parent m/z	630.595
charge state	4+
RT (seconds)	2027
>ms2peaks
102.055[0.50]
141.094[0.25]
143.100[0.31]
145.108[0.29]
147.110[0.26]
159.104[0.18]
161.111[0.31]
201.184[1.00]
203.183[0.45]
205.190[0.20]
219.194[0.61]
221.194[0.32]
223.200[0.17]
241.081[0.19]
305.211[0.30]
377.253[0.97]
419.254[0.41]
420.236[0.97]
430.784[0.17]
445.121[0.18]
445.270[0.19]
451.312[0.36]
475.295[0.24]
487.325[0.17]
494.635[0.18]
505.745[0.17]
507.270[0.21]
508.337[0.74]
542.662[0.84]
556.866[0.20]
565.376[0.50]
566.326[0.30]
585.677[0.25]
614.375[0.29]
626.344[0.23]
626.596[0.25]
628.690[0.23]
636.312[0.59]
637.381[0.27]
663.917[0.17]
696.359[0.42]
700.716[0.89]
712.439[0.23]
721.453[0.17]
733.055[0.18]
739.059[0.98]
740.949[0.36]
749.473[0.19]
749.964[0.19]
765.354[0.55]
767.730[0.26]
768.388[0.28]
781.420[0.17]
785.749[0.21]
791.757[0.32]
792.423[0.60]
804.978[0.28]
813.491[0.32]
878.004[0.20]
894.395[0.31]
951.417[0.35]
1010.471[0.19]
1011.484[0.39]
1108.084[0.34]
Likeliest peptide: (itraq8)-DSEEEGAGPVDRLPVRGK(itraq8) (99%)
Monoisotopic mass: 2518.3601 Da; Share of listed intensity explained: 50%; Cleavages seen: 11 of 17; Residues whose order the peaks leave open: A7-D11, P14-R16
Identified fragments:
ion	m/z
Imm-E	102.055
whole tag	305.211
y7+++	377.253
b1	420.236
y5++	430.784
y1	451.312
y6++	487.325
b2	507.270
y2	508.337
y13+++	542.662
y7-NH3++	556.866
y7++	565.376
y14+++	585.677
y8-NH3++	614.375
precursor-NH3++++	626.344
precursor-NH3++++ 13C	626.596
y15+++	628.690
b3	636.312
y9-NH3++	663.917
y17+++	700.716
y10-NH3++	712.439
y11-NH3++	740.949
b4	765.354
y13-NH3++	804.978
y13++	813.491
y14++	878.004
b5	894.395
b6	951.417

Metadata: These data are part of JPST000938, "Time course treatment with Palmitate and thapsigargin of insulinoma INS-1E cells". Organism of origin: Rattus rattus. Protein cleavage by trypsin. Instrument and fragmentation method: LTQ Orbitrap Velos, HCD.